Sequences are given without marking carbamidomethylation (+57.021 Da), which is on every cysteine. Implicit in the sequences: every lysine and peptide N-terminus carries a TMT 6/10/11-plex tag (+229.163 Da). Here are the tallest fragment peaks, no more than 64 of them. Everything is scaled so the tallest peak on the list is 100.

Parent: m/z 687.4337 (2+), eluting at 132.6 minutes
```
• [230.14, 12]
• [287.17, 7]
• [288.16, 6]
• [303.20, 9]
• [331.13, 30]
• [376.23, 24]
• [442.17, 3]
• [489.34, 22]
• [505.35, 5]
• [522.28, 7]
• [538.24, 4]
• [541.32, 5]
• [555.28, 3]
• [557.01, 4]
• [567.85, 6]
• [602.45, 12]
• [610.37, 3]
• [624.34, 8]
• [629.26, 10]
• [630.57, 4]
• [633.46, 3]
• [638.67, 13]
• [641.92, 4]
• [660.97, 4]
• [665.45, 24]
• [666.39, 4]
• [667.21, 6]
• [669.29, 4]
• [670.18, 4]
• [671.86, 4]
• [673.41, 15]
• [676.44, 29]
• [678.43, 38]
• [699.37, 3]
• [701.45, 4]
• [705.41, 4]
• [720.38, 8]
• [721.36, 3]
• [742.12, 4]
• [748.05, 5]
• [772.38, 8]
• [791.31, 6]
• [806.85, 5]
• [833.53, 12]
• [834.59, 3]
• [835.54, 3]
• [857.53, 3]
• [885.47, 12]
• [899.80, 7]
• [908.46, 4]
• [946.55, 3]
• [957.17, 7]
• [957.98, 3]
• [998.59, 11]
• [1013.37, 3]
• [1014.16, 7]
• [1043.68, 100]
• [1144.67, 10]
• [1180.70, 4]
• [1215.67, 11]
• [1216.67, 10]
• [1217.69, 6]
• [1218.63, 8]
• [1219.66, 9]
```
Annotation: 303.20: a1, 331.13: b1, 376.23: y1, 489.34: y2, 522.28: y7++, 541.32: b3, 602.45: y3, 673.41: y4, 678.43: prec-H2O++, 701.45: b4, 772.38: b5, 833.53: y5, 834.59: y5 iso1, 857.53: a6, 885.47: b6, 946.55: y6, 998.59: b7, 1043.68: y7
Call: TPLCAILK [0.99]
Formula: C57[13C]8H114N12[15N]2O15S
Theoretical neutral mass: 1372.8518 Da
Mass error: +0.8 ppm
Bond coverage: 7 of 7
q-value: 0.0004
Organism: Homo sapiens
Order not shown by the fragments: none

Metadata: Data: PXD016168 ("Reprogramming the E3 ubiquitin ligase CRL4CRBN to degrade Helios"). Sample: Homo sapiens. Conditions of this sample: run type: fraction series; strain: Jurkat; material: cells; health: T-cell acute lymphoblastic leukemia cell line; time: 4 hours; tmt channels: vehicle (DMSO) x3, ALV1 1 µM, ALV2 1 µM; fraction: 2. Proteolysis was carried out with trypsin. The instrument in this experiment was Orbitrap Fusion Lumos; ions were fragmented by CID. MS2 resolution: low (0.5 m/z tolerance).